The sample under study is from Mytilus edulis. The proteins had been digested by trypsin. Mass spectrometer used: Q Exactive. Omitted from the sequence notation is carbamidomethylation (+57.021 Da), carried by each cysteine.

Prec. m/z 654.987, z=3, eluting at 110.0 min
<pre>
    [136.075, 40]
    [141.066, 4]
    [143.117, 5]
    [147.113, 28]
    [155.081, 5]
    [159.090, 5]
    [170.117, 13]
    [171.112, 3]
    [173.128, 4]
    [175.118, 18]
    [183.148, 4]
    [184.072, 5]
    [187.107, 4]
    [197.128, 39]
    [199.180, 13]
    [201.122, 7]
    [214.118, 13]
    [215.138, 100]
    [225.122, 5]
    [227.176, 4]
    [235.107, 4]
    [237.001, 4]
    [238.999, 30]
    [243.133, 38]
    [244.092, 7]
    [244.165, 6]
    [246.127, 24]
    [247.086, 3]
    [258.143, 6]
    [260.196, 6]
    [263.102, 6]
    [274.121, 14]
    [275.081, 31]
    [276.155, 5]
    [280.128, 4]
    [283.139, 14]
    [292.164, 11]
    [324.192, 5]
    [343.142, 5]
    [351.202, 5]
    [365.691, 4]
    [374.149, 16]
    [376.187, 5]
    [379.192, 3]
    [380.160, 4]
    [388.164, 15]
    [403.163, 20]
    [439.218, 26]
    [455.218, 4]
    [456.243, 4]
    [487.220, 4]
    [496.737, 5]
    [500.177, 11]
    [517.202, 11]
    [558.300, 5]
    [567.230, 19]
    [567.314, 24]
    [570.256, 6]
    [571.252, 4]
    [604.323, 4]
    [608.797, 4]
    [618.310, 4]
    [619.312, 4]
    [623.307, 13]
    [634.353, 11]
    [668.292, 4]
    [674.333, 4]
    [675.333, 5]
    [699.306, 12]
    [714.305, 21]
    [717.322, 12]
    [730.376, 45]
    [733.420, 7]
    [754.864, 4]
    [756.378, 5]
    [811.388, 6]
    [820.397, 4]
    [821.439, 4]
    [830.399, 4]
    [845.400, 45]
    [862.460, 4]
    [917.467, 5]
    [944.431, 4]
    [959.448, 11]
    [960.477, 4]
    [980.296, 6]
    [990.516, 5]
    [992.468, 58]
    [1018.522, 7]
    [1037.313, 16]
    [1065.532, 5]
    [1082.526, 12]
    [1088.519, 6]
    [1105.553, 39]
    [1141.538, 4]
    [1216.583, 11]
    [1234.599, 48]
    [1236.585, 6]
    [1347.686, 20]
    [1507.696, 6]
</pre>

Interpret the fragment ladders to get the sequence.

Since the precursor at m/z 654.987 has charge 3+, its neutral mass is 1961.939 Da.

y series (read from the C-terminus; start 19.018, water plus a proton):
y1 147.113: +128.095 = K
y2 276.155: +129.042 = E
y3 439.218: +163.063 = Y
y4 567.314: +128.096 = K
y5 730.376: +163.062 = Y
y6 845.400: +115.024 = D
y7 992.468: +147.068 = F
y8 1105.553: +113.085 = L/I
y9 1234.599: +129.046 = E
y10 1347.686: +113.087 = L/I
Mass difference, last y ion to MH+: 615.26 = a stretch of undetermined residues

b ladder from the N-terminus, baseline proton = 1.007:
b2 243.133: +242.126 = a mass that would fit E + L/I, or K + N
b4 456.243: +213.110 = a mass that would fit G + R, or N + V

Across the two ladders, b 456.243 to the complement of y 1347.686: 160.02 = C(+57.02)

Result: <gap 242.126><gap 213.110>CLELFDYKYEK, incomplete where a mass is shown. Any L could be I.

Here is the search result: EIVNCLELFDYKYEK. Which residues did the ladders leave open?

Gap 242.126 -> EI (242.127)
Gap 213.110 -> VN (213.111)
Its calculated mass is 1961.944 Da, and the precursor gives 1961.939.

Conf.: 0.99
Ions assigned:
147.113 → y1
276.155 → y2
439.218 → y3
567.314 → y4
730.376 → y5
365.691 → y5++
845.400 → y6
992.468 → y7
496.737 → y7++
1105.553 → y8
1234.599 → y9
1347.686 → y10
1507.696 → y11
811.388 → y12++
917.467 → y14++
243.133 → b2
456.243 → b4
258.143 → y2-H2O
1088.519 → y8-NH3
1216.583 → y9-H2O
608.797 → y9-H2O++
225.122 → b2-H2O
324.192 → b3-H2O
215.138 → a2
214.118 → int VN
235.107 → int FD-CO
246.127 → int CL-CO
247.086 → int NC-CO
263.102 → int FD
274.121 → int CL
275.081 → int NC
292.164 → int YK
374.149 → int VNC
376.187 → int LFD
388.164 → int NCL
403.163 → int CLE
570.256 → int DYKY
136.075 → Y immonium